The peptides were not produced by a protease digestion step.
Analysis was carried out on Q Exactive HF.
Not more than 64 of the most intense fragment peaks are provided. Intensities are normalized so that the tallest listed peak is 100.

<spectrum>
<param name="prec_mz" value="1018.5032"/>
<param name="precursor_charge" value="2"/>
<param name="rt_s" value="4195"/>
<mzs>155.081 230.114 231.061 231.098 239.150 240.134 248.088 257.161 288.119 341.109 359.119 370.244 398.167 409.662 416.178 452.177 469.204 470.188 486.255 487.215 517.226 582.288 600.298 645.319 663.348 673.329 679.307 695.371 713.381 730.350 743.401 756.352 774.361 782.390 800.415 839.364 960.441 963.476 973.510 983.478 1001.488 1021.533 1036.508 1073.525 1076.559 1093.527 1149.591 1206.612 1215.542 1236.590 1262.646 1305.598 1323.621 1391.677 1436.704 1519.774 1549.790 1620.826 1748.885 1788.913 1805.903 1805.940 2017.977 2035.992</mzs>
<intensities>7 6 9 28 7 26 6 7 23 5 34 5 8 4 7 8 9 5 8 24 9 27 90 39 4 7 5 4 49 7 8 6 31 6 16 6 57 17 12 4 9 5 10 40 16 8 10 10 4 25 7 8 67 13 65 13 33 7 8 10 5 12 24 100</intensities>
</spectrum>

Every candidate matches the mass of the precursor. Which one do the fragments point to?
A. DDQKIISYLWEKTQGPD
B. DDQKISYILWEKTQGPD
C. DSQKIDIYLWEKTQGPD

Candidate A, DDQKIISYLWEKTQGPD.

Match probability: 0.99
Ion assignments: 155.081 = internal GP, 230.114 = internal TQ, 231.061 = b2, 231.098 = y2, 257.161 = internal QK, 288.119 = y3, 341.109 = b3-H2O, 359.119 = b3, 370.244 = internal QKI, 398.167 = y4-H2O, 416.178 = y4, 469.204 = b4-H2O, 470.188 = b4-NH3, 487.215 = b4, 517.226 = y5, 582.288 = b5-H2O, 600.298 = b5, 645.319 = y6, 695.371 = b6-H2O, 713.381 = b6, 756.352 = y7-H2O, 774.361 = y7, 800.415 = b7, 960.441 = y8, 963.476 = b8, 1073.525 = y9, 1076.559 = b9, 1236.590 = y10, 1262.646 = b10, 1305.598 = y11-H2O, 1323.621 = y11, 1391.677 = b11, 1436.704 = y12, 1519.774 = b12, 1549.790 = y13, 1620.826 = b13, 1748.885 = b14, 1805.903 = b15, 1805.940 = y15, 2035.992 = prec